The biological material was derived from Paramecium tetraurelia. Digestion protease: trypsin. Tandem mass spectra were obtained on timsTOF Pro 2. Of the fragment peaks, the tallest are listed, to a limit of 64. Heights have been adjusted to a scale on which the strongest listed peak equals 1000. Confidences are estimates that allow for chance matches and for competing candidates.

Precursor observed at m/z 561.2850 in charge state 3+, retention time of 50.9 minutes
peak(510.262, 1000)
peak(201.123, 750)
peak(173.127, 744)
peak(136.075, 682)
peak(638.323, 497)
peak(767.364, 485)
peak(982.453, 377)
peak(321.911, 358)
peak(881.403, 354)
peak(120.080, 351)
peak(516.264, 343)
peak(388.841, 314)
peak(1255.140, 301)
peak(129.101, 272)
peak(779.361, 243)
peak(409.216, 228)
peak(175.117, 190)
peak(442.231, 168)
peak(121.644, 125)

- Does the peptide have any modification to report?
  No modification to report.

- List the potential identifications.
  VTISDIATNEQTYAR, 0.99

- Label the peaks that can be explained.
  175.117 is y1+ +R, 409.216 is y3+ +YA, 510.262 is y4+ +T, 638.323 is y5+ +Q, 767.364 is y6+ +E, 881.403 is y7+ +N, 982.453 is y8+ +T, 201.123 is b2+ +VT, 516.264 is b5+ +ISD, 173.127 is a2+, 136.075 is immonium Y